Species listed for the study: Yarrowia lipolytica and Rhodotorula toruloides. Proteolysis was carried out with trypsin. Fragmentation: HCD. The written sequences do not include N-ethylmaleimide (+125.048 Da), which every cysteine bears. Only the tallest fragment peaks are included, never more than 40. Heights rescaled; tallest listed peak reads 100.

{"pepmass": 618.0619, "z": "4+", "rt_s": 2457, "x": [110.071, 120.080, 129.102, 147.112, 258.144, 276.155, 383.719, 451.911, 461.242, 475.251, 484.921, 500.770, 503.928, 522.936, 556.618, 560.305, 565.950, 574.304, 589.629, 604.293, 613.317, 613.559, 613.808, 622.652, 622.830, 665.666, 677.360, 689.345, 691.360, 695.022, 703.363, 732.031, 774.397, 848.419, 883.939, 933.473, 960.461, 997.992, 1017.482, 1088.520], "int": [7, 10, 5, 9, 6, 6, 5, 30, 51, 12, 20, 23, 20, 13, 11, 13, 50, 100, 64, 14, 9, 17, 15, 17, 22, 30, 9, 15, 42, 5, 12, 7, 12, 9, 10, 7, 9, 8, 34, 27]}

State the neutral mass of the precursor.
Taking the proton mass 1.00728 off the m/z and then multiplying by 4 gives 2468.218 Da.

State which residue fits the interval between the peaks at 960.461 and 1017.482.
Gap 57.021: glycine (G), residue mass 57.021.

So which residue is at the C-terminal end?
K, that is, lysine.

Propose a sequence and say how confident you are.
RQPIRDSFFPHAGGEAVEAQEK
Match confidence: 0.99

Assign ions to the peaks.
110.071,imm H
120.080,imm F
129.102,y1-H2O
147.112,y1
258.144,y2-H2O
276.155,y2
383.719,b6++
461.242,b11+++
475.251,y4
484.921,b12+++
500.770,b8++
503.928,b13+++
522.936,b14+++
565.950,b15+++
574.304,b9++
589.629,b16+++
604.293,y5
613.559,precursor-H2O++++
613.808,precursor-NH3++++
622.652,b17+++
622.830,b10++
665.666,b18+++
689.345,b19+++
691.360,b11++
703.363,y6
732.031,b20+++
774.397,y7
848.419,b15++
883.939,b16++
933.473,b17++
960.461,y9
997.992,b18++
1017.482,y10
1088.520,y11

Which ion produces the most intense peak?
Peak m/z 574.304 -> b9++: the first 9 residues (RQPIRDSFF), charge 2+.

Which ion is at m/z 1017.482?
Ion y10 is the peak at m/z 1017.482: the last 10 residues (GGEAVEAQEK), charge 1+.

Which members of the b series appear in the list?
b6, b8, b9, b10, b11, b12, b13, b14, b15, b16, b17, b18, b19 and b20.